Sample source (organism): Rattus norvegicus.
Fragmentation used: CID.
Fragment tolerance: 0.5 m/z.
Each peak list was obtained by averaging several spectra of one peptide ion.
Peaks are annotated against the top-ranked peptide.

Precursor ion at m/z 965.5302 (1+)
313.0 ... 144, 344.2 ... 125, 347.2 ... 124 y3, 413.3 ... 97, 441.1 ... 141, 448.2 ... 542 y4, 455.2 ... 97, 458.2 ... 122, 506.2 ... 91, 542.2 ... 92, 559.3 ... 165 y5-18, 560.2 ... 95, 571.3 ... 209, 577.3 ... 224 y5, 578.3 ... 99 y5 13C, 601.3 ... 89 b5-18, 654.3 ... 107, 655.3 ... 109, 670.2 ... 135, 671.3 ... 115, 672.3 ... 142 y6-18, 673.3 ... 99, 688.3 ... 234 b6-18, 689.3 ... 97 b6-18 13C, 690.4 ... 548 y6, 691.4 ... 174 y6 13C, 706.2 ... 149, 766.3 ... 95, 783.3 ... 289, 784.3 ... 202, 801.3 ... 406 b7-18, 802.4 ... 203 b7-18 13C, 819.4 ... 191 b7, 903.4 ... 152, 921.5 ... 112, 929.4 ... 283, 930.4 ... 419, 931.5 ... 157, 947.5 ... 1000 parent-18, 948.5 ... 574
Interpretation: FQLETSLK
Reliability: high
Elemental formula: C44H72N10O14 | Intensity explained: 50% | Protein match: Aldo-keto reductase family 7 member A3 (Akr7a3, P38918) | Residues: 89-96